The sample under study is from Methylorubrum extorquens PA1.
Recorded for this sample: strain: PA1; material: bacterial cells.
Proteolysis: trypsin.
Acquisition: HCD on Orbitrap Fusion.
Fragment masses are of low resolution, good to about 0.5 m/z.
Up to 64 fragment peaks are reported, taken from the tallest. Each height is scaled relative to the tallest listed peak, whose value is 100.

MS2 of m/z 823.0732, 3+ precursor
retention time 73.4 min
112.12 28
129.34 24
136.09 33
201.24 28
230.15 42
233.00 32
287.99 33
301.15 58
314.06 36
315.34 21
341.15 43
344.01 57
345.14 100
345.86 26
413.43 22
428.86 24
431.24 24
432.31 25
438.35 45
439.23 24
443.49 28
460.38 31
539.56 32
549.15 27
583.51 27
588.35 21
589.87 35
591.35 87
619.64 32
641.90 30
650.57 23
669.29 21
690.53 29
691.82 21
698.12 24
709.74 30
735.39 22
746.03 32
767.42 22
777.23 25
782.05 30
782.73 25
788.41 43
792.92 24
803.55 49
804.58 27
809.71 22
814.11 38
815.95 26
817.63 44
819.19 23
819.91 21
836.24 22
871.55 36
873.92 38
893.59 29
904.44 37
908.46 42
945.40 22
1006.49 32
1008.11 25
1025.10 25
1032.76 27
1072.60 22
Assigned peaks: 287.99 = y2 | 345.14 = y3 | 460.38 = y4 | 591.35 = y5 | 690.53 = y6 | 345.86 = y6^2 | 803.55 = y7 | 904.44 = y8 | 1032.76 = y9 | 735.39 = b7 | 836.24 = b8 | 893.59 = b9 | 1006.49 = b10 | 539.56 = b11^2 | 782.73 = b15^2 | 588.35 = b6-H2O | 804.58 = y7 isotope
Peptide call: HAGGPWETGLAETQQTLVMN[Deamidated]GLR
Confidence: 98%
Formula: C106H167N31O35S
Monoisotopic mass: 2466.1962 Da
Precursor mass error: +0.7 ppm
Explained intensity: 31%
Backbone bonds with an ion: 13 of 22
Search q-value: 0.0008
Observed mass: 2466.198 Da
Residues whose order the peaks leave open: H1-E7, E12-Q14, L22-R23